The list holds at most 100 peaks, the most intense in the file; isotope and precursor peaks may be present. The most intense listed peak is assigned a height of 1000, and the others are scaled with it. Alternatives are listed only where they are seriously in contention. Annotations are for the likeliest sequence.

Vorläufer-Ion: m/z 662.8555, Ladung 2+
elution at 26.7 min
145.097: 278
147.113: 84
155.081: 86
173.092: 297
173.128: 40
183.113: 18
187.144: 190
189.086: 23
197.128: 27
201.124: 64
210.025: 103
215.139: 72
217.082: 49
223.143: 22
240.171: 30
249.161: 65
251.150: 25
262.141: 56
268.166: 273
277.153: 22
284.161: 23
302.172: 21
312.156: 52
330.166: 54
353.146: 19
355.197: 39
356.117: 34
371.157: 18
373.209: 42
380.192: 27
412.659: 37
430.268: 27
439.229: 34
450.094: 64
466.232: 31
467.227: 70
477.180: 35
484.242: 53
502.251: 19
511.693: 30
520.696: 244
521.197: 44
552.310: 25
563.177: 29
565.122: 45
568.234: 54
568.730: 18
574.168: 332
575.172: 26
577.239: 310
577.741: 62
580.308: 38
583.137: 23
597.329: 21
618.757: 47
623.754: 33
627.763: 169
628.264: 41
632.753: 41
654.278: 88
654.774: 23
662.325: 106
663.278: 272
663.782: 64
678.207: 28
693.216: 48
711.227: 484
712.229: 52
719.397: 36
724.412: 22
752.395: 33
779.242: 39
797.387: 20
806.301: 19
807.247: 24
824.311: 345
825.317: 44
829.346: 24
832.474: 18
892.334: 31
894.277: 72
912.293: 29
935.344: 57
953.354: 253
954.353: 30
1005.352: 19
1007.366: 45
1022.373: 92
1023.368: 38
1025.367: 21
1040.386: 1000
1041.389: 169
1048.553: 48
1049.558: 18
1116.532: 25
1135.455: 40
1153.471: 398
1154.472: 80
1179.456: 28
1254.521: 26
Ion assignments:
  147.113 y1 +K
  430.268 y4 +PVS
  719.397 y7 +TTS
  832.474 y8 +L
  1048.553 y10 +TD
  277.153 b2 +YL
  249.161 a2
  1049.558 y10 iso1
Possible sequences:
1) YLTDLTTSPVSK	90%
Elemental formula: C59H97N13O21 | Monoisotopic mass: 1323.6922 Da | Matched intensity: 4% | Backbone bonds with an ion: 5 of 11 | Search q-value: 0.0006 | Observed mass: 1323.696 Da

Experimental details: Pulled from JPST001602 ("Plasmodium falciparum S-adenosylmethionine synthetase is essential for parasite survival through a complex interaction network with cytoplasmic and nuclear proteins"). Experimental condition: organism: Plasmodium falciparum; strain: NF54; extract: streptavidin pull-down of biotinylated proteins; method: nanoLC-MS/MS Orbitrap Exploris 480 DDA positive mode. Digestion: trypsin. MS2 fragmentation method: HCD.